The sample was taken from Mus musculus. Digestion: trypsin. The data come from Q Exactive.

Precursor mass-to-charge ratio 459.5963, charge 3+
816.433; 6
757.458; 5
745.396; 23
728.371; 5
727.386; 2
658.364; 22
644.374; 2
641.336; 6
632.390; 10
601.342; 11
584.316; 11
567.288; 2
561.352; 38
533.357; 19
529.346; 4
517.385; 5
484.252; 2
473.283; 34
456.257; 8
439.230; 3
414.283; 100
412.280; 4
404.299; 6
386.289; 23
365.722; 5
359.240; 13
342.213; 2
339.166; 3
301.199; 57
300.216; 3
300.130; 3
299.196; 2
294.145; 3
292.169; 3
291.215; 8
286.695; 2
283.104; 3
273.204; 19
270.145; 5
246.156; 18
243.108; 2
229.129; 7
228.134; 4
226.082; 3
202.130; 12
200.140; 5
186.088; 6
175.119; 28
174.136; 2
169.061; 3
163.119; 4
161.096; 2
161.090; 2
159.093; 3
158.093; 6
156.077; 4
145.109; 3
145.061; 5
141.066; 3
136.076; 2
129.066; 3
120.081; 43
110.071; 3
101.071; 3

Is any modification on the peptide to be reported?
Yes (an iTRAQ 4-plex tag on the N-terminus).

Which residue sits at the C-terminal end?
Arginine (R).

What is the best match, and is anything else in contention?
(+144.10)-GVLFASGQNLAR [very high]

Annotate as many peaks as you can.
175.12: y1
246.16: y2
359.24: y3
473.28: y4
601.34: y5
658.36: y6
745.40: y7
816.43: y8
202.13: b1
301.20: b2
414.28: b3
561.35: b4
632.39: b5
158.09: y1-NH3
229.13: y2-NH3
342.21: y3-NH3
456.26: y4-NH3
584.32: y5-NH3
641.34: y6-NH3
727.39: y7-H2O
728.37: y7-NH3
174.14: a1
273.20: a2
386.29: a3
533.36: a4
145.06: internal SG
186.09: internal GQ
200.14: internal NL-CO
228.13: internal NL
243.11: internal QN
300.13: internal GQN
101.07: imm Q
120.08: imm F
145.11: cleaved tag

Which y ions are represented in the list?
y1, y2, y3, y4, y5, y6, y7 and y8.

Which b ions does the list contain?
b1, b2, b3, b4 and b5.